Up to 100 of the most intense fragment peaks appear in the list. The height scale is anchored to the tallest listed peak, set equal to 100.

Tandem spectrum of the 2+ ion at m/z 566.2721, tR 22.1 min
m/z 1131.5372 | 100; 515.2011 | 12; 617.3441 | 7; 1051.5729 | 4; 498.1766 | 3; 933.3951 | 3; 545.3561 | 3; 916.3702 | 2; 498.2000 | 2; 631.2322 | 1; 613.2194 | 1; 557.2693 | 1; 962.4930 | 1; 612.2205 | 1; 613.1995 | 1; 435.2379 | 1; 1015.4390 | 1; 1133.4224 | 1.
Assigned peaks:
515.20,y3
933.40,y6
617.34,b5
498.18,y3-NH3
612.22,y4-H2O
613.20,y4-NH3
916.37,y6-NH3
1015.44,y7-NH3
557.27,precursor-H2O^2
1131.54,precursor
Possible peptides:
* VVFRDPY[+79.9663]R (strong)
Monoisotopic mass: 1130.5274 Da | Precursor error: +2.0 ppm | Matched intensity: 90% | Cleavages seen: 2 of 7 | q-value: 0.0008 | Protein match: Large ribosomal subunit protein uL2 (RPL8, P62917) | Protein's organism: Homo sapiens | Measured neutral mass: 1130.530 Da

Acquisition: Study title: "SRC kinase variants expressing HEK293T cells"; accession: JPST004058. The sample comes from Homo sapiens. Sample details: strain: HEK293T; material: cell lysate; extract: TiO2 phosphopeptide enrichment. Protease for the digest: trypsin.